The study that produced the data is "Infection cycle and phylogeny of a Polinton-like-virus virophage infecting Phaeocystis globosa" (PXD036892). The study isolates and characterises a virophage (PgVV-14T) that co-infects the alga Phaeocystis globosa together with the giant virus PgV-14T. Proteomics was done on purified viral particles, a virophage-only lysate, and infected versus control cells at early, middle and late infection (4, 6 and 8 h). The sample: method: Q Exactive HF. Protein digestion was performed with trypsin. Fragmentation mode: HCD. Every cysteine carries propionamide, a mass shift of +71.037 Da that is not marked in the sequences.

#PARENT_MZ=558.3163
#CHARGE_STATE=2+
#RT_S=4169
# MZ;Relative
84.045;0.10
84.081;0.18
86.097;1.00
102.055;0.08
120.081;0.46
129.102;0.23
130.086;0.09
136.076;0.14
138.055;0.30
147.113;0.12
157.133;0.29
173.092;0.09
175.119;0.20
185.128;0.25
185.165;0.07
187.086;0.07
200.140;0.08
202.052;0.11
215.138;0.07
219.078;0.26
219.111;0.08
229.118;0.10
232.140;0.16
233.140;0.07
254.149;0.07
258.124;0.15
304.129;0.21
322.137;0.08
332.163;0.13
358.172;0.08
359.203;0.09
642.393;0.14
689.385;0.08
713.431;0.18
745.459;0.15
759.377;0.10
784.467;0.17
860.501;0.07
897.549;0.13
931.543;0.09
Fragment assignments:
m/z 175.119: y(1)
m/z 359.203: y(3)
m/z 642.393: y(6)
m/z 713.431: y(7)
m/z 784.467: y(8)
m/z 897.549: y(9)
m/z 219.078: b(2)
m/z 332.163: b(3)
m/z 86.097: immonium L/I
Best hit: AM[Oxidation]LAAGLLPSR
Confidence: 0.99
PTMs: oxidation on M2 | Molecular formula: C48H86N14O14S | Calculated monoisotopic mass: 1114.6169 Da | Matched intensity: 35% | Bonds covered: 6 of 10 | Observed mass: 1114.618 Da | Order not shown by the fragments: A1-M2, G6-L8, P9-S10